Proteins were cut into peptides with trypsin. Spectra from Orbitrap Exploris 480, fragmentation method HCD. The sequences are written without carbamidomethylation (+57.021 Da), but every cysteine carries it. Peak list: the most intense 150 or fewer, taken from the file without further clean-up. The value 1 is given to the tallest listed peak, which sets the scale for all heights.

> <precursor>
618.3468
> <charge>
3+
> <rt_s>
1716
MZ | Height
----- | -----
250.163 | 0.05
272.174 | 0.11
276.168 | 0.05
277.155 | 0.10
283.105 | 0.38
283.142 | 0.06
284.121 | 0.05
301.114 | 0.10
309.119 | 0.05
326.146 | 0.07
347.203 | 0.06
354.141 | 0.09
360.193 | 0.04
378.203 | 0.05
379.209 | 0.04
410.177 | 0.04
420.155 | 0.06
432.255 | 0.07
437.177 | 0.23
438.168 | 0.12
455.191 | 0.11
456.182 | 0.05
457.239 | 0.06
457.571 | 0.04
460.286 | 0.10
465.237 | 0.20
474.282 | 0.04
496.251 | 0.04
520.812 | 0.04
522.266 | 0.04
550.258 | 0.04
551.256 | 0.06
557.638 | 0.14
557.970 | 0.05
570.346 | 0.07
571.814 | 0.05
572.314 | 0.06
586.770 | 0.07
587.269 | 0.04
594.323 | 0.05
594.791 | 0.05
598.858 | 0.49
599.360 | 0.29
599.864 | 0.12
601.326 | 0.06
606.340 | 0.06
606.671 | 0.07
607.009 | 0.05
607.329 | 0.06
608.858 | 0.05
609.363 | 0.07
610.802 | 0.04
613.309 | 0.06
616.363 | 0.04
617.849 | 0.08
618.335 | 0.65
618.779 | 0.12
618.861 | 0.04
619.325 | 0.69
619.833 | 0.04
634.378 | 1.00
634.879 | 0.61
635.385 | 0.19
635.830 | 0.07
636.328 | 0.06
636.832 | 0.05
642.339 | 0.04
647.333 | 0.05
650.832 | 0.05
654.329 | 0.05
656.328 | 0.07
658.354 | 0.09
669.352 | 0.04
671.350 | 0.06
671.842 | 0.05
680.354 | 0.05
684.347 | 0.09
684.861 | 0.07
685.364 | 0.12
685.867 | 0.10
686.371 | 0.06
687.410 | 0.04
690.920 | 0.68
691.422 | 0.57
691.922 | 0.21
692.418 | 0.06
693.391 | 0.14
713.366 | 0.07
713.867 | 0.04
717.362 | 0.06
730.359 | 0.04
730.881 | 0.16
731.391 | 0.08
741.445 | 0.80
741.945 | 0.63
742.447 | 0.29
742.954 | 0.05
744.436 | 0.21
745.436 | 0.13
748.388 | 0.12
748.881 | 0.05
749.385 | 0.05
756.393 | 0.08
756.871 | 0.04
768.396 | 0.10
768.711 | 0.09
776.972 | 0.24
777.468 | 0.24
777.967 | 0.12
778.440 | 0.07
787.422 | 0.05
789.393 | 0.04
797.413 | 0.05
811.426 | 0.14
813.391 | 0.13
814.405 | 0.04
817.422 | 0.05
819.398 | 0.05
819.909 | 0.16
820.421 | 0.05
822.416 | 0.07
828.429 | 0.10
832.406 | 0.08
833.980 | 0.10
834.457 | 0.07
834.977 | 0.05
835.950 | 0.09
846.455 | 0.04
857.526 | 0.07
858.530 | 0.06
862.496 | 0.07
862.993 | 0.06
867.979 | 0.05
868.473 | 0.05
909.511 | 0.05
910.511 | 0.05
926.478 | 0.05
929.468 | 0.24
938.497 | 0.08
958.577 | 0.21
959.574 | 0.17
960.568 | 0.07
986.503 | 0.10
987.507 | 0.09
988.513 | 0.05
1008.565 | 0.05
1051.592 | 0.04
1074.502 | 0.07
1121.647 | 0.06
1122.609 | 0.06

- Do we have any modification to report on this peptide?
  None.

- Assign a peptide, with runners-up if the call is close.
  EGNATIAGVIRLPESGLR
Est. probability: 0.99
Close rivals: n/a

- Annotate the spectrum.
  283.105 → b3-18
301.114 → b3
354.141 → b4-18
432.255 → y4
455.191 → b5-18
520.812 → y9^2
570.346 → y10^2
598.858 → y11^2
599.360 → y11^2 iso1
599.864 → y11^2 iso2
634.378 → y12^2
634.879 → y12^2 iso1
635.385 → y12^2 iso2
658.354 → y6
690.920 → y13^2
691.422 → y13^2 iso1
691.922 → y13^2 iso2
692.418 → y13^2 iso3
741.445 → y14^2
741.945 → y14^2 iso1
742.447 → y14^2 iso2
742.954 → y14^2 iso3
776.972 → y15^2
777.468 → y15^2 iso1
777.967 → y15^2 iso2
833.980 → y16^2
862.496 → y17^2
862.993 → y17^2 iso1

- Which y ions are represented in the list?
  y4, y6, y9, y10, y11, y12, y13, y14, y15, y16 and y17.